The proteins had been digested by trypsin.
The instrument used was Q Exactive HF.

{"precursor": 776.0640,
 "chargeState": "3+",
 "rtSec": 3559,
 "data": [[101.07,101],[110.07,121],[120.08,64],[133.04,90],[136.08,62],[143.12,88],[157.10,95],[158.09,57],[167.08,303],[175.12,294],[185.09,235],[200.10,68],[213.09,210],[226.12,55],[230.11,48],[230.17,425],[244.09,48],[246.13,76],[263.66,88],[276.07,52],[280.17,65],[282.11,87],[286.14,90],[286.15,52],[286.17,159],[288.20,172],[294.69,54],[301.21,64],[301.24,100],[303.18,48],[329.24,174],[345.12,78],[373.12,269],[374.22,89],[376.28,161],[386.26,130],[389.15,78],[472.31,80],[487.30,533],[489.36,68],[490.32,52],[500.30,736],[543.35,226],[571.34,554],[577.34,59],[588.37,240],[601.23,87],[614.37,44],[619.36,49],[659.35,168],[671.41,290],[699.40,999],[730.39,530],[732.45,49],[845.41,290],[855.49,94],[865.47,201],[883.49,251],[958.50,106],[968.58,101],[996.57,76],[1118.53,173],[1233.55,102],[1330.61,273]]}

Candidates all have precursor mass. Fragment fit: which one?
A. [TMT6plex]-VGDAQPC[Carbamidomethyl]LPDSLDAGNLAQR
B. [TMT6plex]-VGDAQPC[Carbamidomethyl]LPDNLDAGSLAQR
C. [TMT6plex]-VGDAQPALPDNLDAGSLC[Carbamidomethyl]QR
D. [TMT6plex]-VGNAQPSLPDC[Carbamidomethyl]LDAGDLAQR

D

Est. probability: 99%
Fragment ions:
ion	m/z
y1	175.12
y2	303.18
y3	374.22
y4	487.30
y6	659.35
y7	730.39
y8	845.41
y9	958.50
y10	1118.53
y11	1233.55
y12	1330.61
b1	329.24
b2	386.26
b3	500.30
b4	571.34
b5	699.40
b7	883.49
b8	996.57
y1-NH3	158.09
y2-NH3	286.15
b7-H2O	865.47
a1	301.24
a3	472.31
a4	543.35
a5	671.41
a7	855.49
a8	968.58
int(PS-CO)	157.10
int(PS-H2O)	167.08
int(PS)	185.09
int(AQ)	200.10
int(PD)	213.09
int(QP)	226.12
int(DAG)	244.09
int(DC[Carbamidomethyl])	276.07
int(GDL)	286.14
int(PDC[Carbamidomethyl])	373.12
int(DC[Carbamidomethyl]L)	389.15
int(PDC[Carbamidomethyl]LD)	601.23
immonium Q	101.07
immonium C(cam)	133.04
intact tag	230.17